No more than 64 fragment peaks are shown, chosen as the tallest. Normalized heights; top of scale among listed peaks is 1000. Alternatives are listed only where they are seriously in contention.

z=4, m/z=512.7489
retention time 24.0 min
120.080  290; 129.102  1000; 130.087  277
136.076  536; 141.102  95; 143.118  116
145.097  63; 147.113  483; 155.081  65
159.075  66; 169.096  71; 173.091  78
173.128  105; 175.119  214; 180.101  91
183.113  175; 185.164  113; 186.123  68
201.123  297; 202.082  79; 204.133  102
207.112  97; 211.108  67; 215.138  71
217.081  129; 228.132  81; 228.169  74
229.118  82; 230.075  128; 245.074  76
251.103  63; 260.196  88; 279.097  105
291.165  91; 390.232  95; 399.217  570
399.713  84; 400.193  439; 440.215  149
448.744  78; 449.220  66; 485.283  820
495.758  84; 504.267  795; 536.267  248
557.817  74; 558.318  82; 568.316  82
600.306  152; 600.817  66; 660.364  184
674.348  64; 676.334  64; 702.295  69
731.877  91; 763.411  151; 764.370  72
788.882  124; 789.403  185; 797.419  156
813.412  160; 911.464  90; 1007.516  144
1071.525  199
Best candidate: LNDEDYVKPAM[Oxidation]QTHVGSK
P(correct): 0.90
Theoretical neutral mass: 2046.9681 Da
Mass error: -0.8 ppm
Backbone bonds with an ion: 7 of 17
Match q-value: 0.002
Fragment ions: 147.113 -> y1, 291.165 -> y3, 390.232 -> y4, 1071.525 -> y10, 536.267 -> y10++, 600.306 -> y11++, 788.882 -> y14++, 228.132 -> b2, 129.102 -> y1-H2O, 130.087 -> y1-NH3, 1007.516 -> y10-CH4SO, 504.267 -> y10-CH4SO++, 568.316 -> y11-CH4SO++, 211.108 -> b2-NH3, 702.295 -> b12-NH3++, 136.076 -> immonium Y

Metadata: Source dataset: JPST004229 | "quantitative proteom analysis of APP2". Species: Arabidopsis thaliana. The study examines how Rubisco large subunit (RbcL) in Arabidopsis is processed at its N-terminus by chloroplast aminopeptidases (MetAP1C, AMPP2) and the acetyltransferase GNAT7. It asks how disrupting this pathway affects Rubisco assembly, stimulation and stability. This dataset is a quantitative proteome analysis related to AMPP2. Peptides were produced with trypsin as the protease. These are HCD spectra acquired on Orbitrap Exploris 480.